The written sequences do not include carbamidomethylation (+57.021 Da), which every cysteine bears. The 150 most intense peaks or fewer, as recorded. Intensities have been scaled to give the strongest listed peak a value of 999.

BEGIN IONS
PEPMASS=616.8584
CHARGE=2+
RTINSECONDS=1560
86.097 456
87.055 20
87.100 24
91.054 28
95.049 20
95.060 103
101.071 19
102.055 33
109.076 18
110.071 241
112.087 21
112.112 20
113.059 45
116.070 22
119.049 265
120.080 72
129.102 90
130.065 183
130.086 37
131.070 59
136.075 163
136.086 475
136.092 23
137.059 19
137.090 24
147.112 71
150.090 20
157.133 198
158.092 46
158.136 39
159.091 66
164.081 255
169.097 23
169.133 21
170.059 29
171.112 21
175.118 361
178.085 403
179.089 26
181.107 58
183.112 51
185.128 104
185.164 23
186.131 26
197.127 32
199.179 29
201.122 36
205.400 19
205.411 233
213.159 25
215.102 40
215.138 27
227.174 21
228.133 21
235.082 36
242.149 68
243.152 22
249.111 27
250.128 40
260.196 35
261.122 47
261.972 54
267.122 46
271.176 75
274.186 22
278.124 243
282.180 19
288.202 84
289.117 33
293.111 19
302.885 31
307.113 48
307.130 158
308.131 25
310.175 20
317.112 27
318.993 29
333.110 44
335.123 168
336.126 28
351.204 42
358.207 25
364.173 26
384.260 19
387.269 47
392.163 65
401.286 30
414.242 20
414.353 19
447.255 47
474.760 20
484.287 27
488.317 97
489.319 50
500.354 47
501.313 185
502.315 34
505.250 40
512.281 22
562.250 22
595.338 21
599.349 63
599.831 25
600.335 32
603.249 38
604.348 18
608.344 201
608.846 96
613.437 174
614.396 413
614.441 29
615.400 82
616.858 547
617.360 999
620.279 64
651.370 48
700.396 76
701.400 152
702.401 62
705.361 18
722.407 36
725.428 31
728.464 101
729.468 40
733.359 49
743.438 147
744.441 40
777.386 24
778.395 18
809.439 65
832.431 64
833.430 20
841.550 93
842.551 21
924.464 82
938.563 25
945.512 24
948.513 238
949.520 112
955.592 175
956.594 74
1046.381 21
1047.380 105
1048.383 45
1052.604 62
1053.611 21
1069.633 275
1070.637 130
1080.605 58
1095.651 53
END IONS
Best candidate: [Delta:H(2)C(2)]-HNNLDLVIIR
Probability correct: 0.85
Alternative assignments: anything else (0.15)
PTMs: an acetaldehyde adduct on the N-terminus | Monoisotopic mass: 1231.7037 Da | Mass error: -1.2 ppm | Backbone bonds with an ion: 9 of 9 | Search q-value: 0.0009 | Measured neutral mass: 1231.702 Da
Interpreted peaks:
ion	m/z
prec^2	616.858
a1	136.086
L/I immonium	86.097
y1	175.118
y9	1069.633
b1	164.081
b2	278.124
H immonium	110.071
prec-NH3^2	608.344
y8	955.592
y5	613.437
y9 13C	1070.637
y6	728.464
prec-NH3^2 13C	608.846
y7	841.550
y2	288.202
y2-NH3	271.176
y8 13C	956.594
b3	392.163
b7	832.431
b5	620.279
y9-NH3	1052.604
b6	733.359
y4	500.354
y1-NH3	158.092
y6 13C	729.468
b4	505.250
a2	250.128
b5-NH3	603.249
y3	401.286
y5 13C	614.441
II-CO internal	199.179
a3	364.173
LV internal	213.159
y8-NH3	938.563
L/I immonium 13C	87.100
a1 13C	137.090
b8	945.512
LV-CO internal	185.164
II internal	227.174
R-NH3 immonium	112.087
NL internal	228.133
y7 13C	842.551
y9-NH3 13C	1053.611
b7 13C	833.430
N immonium	87.055
y3-NH3	384.260
a6	705.361

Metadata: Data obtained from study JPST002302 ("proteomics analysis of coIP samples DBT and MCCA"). The sample analysed here came from Mus musculus. Experimental condition: genotype: wild type; treatment: anti-MCCA antibody pull-down. Proteolytic enzyme: trypsin. Which instrument and fragmentation? Q Exactive and HCD.